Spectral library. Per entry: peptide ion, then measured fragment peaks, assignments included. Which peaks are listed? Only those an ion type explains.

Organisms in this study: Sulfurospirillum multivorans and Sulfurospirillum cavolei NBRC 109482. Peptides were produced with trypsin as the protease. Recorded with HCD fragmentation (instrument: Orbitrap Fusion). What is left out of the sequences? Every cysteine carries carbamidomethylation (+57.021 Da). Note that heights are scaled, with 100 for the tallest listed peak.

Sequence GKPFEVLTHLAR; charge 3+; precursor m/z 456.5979
169.097	27	b2-NH3
175.119	56	y1
186.124	74	b2
246.156	22	y2
248.653	21	y4++
359.241	41	y3
374.172	82	internal-PFE
394.893	47	y10+++
460.770	20	y8-H2O++
469.776	21	y8++
473.240	38	internal-PFEV
496.300	56	y4
543.310	42	y9++
591.837	48	y10++
597.348	98	y5
710.433	100	y6
809.501	73	y7
938.544	97	y8
1085.613	46	y9
Probability: 0.99

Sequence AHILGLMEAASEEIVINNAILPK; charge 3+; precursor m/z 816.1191
110.071	21	Imm-H
129.102	74	y1-H2O
147.113	50	y1
244.166	100	y2
322.187	24	b3
357.249	62	y3
413.215	21	internal-INNA
605.377	25	b6
769.457	33	y7
865.463	33	b8
882.542	41	y8
936.497	28	b9
981.610	45	y9
1007.537	36	b10
1352.649	39	b13
Probability: 0.99

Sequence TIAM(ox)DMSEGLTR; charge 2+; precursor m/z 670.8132
175.119	7	y1
187.144	100	a2
215.139	33	b2
219.080	9	internal-AM(ox)
263.070	4	internal-M(ox)D
276.166	6	y2
286.176	13	b3
334.107	16	internal-AM(ox)D
446.273	16	y4
496.230	3	y9-CH4SO++
528.229	6	y9++
531.749	14	y10-CH4SO++
563.748	6	y10++
575.316	9	y5
638.815	3	precursor-CH4SO++
662.348	34	y6
793.389	26	y7
908.416	58	y8
991.453	14	y9-CH4SO
1055.452	17	y9
1062.490	45	y10-CH4SO
1126.488	44	y10
Probability: 0.99

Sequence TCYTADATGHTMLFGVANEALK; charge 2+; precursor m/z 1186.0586
129.102	33	y1-H2O
130.086	24	y1-NH3
136.076	39	Imm-Y
147.113	49	y1
260.197	56	y2
262.085	100	b2
315.130	34	internal-ANE
331.234	58	y3
425.149	34	b3
460.277	28	y4
574.320	37	y5
645.357	69	y6
801.448	54	y8
948.516	32	y9
1061.599	24	y10
1062.602	27	y10 isotope
Probability: 0.99

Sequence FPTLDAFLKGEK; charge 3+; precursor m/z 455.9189
129.102	47	y1-H2O
130.086	15	y1-NH3
147.113	23	y1
171.113	37	internal-PT-CO
181.097	19	internal-PT-H2O
187.144	100	internal-TL-CO
197.129	9	internal-TL-H2O
199.108	32	internal-PT
215.139	21	internal-TL
217.134	26	a2
229.118	9	internal-LD
242.187	10	internal-LK
245.129	15	b2
315.167	8	y3-H2O
330.166	16	internal-TLD
333.177	49	y3
334.140	20	internal-DAF
396.735	19	y7++
406.896	56	y11+++
427.219	27	internal-PTLD
443.262	11	y4-H2O
447.224	12	internal-LDAF
454.248	18	y8++
461.272	44	y4
498.257	14	internal-PTLDA
510.791	29	y9++
561.315	35	y10++
574.357	42	y5
609.841	22	y11++
617.331	6	a6
645.326	12	b6
721.426	31	y6
792.463	34	y7
907.490	83	y8
1020.574	24	y9
1121.622	15	y10
Probability: 0.99